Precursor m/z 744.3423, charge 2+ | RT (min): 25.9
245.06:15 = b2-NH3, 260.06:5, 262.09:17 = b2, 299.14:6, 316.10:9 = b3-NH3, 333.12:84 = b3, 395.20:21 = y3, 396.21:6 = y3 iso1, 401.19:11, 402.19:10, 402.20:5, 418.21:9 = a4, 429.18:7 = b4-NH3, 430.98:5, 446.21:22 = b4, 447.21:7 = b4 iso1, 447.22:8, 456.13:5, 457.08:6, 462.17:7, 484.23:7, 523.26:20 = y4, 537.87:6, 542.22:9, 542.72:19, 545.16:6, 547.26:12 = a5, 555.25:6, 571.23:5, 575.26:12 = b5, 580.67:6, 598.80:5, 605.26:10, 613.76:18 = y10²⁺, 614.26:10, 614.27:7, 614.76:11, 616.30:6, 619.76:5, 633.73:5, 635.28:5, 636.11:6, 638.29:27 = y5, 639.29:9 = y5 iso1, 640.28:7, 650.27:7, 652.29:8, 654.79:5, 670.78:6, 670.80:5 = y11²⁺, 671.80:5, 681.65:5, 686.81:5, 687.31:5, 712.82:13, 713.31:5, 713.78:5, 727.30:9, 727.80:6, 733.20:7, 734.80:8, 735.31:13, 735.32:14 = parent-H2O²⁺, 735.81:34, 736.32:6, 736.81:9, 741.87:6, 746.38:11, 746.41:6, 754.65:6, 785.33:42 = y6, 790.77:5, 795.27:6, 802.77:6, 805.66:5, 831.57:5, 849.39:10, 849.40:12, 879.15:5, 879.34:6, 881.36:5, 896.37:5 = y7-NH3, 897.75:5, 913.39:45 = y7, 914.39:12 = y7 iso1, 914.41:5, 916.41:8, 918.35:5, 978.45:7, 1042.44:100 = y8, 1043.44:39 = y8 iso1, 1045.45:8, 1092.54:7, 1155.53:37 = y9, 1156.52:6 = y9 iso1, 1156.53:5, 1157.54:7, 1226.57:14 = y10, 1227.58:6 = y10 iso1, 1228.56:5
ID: FNALEQM[Oxidation]DQFTK
Assignment confidence: 0.99
Next best: none close
Molecular formula: C65H98N16O22S
Calculated monoisotopic mass: 1486.6762 Da
Precursor error: -4.2 ppm
Bond coverage: 9 of 11
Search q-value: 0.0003
Protein match: Cytochrome b559 subunit alpha (psbE, P05333)
Position in protein: 70-81

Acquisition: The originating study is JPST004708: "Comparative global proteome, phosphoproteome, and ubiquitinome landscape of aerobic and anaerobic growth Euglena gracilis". Species: Euglena gracilis. Conditions of this sample: strain: NIES-48; material: cells; treatment: anaerobic (sealed, dark, no shaking, 2 days); medium: nitrogen-free modified Cramer-Myers medium pH 3.5; extract: K-epsilon-GG ubiquitin remnant peptide enrichment; method: timsTOF HT, 60 min gradient, DDA. Protein digestion was performed with trypsin. Fragment m/z values are accurate only to about 0.5.